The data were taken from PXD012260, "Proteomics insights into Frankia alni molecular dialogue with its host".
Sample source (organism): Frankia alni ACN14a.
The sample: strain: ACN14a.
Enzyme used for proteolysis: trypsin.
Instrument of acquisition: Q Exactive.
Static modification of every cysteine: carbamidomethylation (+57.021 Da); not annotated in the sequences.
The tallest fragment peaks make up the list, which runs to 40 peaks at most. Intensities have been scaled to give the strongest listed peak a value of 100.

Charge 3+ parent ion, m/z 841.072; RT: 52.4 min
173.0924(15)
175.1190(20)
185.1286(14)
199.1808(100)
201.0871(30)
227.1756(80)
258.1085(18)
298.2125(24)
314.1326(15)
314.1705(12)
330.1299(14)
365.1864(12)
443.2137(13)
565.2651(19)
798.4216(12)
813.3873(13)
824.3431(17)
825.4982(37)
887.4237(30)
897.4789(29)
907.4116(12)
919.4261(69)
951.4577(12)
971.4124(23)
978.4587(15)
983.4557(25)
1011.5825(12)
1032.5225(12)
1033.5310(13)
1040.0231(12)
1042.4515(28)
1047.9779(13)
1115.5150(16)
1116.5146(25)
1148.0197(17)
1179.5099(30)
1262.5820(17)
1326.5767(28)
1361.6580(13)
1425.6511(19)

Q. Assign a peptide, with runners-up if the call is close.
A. ILAEEGAPDTVVFHAFSGDAEM[Oxidation]AK - near certain, 99%

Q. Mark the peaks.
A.
m/z 173.0924: internal-AE-CO
m/z 185.1286: internal-LA
m/z 199.1808: a2+
m/z 201.0871: internal-AE
m/z 227.1756: b2+
m/z 258.1085: internal-EGA
m/z 298.2125: b3+
m/z 314.1326: internal-PDT
m/z 314.1705: internal-LAE
m/z 330.1299: internal-AEE
m/z 365.1864: y3+
m/z 443.2137: internal-LAEE
m/z 565.2651: y5+
m/z 813.3873: y15++
m/z 824.3431: y8+
m/z 887.4237: y17-CH4SO++
m/z 907.4116: y9-CH4SO+
m/z 919.4261: y17++
m/z 951.4577: y19-CH4SO++
m/z 971.4124: y9+
m/z 978.4587: y10-CH4SO+
m/z 983.4557: y19++
m/z 1042.4515: y10+
m/z 1047.9779: y20++
m/z 1115.5150: y11-CH4SO+
m/z 1148.0197: y22++
m/z 1179.5099: y11+
m/z 1262.5820: y12-CH4SO+
m/z 1326.5767: y12+
m/z 1361.6580: y13-CH4SO+
m/z 1425.6511: y13+

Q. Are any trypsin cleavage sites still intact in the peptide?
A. No missed cleavages.

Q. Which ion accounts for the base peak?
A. The peak at m/z 199.1808 is a2+: the first 2 residues (IL), charge 1+, minus CO.

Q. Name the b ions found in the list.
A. b2 and b3.

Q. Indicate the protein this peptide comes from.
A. Uncharacterized protein (FRAAL6286, Q0RCB8), residues 140 to 163.